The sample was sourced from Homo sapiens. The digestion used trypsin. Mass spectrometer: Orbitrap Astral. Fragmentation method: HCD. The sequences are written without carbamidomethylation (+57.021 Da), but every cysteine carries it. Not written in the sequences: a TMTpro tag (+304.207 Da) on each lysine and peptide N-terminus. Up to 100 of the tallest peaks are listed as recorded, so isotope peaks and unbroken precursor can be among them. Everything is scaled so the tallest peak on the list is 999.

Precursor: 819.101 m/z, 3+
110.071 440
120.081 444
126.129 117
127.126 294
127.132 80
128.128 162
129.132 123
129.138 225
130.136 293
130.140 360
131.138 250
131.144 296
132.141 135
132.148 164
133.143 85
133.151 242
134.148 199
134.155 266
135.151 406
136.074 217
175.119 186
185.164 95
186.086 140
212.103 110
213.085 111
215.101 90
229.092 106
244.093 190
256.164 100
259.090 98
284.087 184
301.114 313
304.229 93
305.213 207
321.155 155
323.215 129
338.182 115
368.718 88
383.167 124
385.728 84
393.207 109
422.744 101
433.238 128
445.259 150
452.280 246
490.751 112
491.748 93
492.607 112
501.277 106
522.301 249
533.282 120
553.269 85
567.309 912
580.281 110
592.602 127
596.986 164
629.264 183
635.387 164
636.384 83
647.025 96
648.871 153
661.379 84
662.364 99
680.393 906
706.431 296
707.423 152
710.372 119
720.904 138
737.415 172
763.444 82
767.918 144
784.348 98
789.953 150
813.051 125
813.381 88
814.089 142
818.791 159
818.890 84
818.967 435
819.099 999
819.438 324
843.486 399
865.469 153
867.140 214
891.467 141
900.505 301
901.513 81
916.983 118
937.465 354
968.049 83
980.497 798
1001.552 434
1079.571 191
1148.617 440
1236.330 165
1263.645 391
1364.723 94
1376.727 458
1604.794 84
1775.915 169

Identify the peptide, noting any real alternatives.
FDLGQDVIDFTGHALALYR (confidence 99%)

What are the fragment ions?
175.119 -> y1, 338.182 -> y2, 522.301 -> y4, 635.387 -> y5, 706.431 -> y6, 843.486 -> y7, 900.505 -> y8, 1001.552 -> y9, 501.277 -> y9^2, 1148.617 -> y10, 1263.645 -> y11, 1376.727 -> y12, 1775.915 -> y16, 452.280 -> b1, 567.309 -> b2, 680.393 -> b3, 737.415 -> b4, 865.469 -> b5, 980.497 -> b6, 1079.571 -> b7, 321.155 -> y2-NH3, 819.099 -> precursor^3, 186.086 -> internal GQ, 215.101 -> internal DV, 244.093 -> internal QD, 256.164 -> internal ALA, 301.114 -> internal GQD, 110.071 -> imm. H, 120.081 -> imm. F, 136.074 -> imm. Y, 305.213 -> intact tag, 126.129 -> reporter, 127.126 -> reporter, 127.132 -> reporter, 128.128 -> reporter, 129.132 -> reporter, 129.138 -> reporter, 130.136 -> reporter, 130.140 -> reporter, 131.138 -> reporter, 131.144 -> reporter, 132.141 -> reporter, 132.148 -> reporter, 133.143 -> reporter, 133.151 -> reporter, 134.148 -> reporter, 134.155 -> reporter, 135.151 -> reporter, 819.438 -> precursor^3 M+1, 901.513 -> y8 M+1